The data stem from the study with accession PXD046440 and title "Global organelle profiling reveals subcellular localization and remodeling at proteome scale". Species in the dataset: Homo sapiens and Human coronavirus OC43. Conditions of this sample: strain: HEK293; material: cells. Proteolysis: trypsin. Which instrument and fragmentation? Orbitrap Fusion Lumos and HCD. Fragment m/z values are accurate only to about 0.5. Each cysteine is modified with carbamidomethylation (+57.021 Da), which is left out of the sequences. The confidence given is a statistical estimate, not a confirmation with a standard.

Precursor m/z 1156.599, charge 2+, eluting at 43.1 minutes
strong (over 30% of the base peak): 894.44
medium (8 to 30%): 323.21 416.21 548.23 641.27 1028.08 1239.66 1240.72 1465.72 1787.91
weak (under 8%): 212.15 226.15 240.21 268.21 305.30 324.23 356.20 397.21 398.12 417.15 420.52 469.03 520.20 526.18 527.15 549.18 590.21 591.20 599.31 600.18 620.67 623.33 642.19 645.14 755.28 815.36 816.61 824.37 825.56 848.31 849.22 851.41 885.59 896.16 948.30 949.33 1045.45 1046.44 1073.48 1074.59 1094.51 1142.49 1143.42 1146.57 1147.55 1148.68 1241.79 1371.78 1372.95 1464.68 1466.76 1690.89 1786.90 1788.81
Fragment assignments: y4 = 416.21, y6 +PQ = 641.27, y8 +PL = 851.41, y12 = 1239.66, y14 +PQ = 1464.68, y17 +PPQ = 1786.90, y17^2 = 894.44, b8 = 848.31, b10 +PQ = 1073.48, prec-18^2 = 1147.55, y4+i = 417.15, y6+i = 642.19, b8+i = 849.22, b10+i = 1074.59
Candidates:
1. EEPGLPPQPQPPPPPLPQPGDK, 99%
Modifications: none
Chemical formula: C106H162N26O32
Calculated monoisotopic mass: 2311.1848 Da
Matched intensity: 47%
Bonds covered: 6 of 21
Organism: Homo sapiens
Neutral mass: 2311.183 Da